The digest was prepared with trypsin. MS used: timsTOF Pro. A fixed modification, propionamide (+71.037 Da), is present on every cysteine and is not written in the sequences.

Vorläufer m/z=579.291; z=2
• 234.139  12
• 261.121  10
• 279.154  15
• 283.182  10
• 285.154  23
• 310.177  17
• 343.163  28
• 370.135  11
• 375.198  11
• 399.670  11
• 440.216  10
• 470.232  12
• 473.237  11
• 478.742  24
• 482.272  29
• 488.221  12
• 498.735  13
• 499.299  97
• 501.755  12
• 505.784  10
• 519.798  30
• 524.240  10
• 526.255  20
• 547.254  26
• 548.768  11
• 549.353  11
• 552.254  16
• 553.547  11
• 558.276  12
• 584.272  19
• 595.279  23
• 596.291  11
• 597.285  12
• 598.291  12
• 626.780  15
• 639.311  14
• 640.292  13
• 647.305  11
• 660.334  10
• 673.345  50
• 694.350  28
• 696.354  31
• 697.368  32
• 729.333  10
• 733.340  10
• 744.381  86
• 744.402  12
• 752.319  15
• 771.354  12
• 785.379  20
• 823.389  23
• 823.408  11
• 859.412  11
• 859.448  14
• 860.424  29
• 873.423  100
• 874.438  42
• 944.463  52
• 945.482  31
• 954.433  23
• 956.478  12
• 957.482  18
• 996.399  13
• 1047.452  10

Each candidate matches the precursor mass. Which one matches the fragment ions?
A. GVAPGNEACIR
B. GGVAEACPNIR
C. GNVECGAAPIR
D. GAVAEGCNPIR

Selected: B, GGVAEACPNIR.

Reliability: almost certain
Fragment matches: 285.154 (b4), 482.272 (y4-NH3), 499.299 (y4), 673.345 (y5), 744.381 (y6), 873.423 (y7), 944.463 (y8)
Likely co-fragmented peptide: QAKEEAQMEVEQYR, charge 3, m/z 580.28; its peaks: 595.279 (y4), 694.350 (y5), 785.379 (b7), 823.389 (y6), 954.433 (y7)